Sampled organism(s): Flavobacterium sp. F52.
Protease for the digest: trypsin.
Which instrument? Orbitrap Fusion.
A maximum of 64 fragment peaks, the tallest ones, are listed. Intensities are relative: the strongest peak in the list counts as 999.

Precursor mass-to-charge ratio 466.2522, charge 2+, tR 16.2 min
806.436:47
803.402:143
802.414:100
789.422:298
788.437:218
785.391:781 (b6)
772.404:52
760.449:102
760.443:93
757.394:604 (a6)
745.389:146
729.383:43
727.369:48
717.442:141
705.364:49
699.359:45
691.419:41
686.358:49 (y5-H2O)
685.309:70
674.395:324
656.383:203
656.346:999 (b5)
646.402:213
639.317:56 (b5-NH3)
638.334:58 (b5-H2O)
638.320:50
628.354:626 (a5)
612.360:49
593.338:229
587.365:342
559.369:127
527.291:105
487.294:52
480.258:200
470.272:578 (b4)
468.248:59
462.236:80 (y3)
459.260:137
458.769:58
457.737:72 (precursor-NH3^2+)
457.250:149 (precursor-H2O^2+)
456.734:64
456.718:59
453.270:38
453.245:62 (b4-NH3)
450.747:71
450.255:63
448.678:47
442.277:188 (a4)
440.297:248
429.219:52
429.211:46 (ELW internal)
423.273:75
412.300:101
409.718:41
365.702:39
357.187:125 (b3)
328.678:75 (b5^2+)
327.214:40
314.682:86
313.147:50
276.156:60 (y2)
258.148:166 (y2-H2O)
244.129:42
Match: ARELWEK [fair, 80%]; else anything else [speculative, 20%]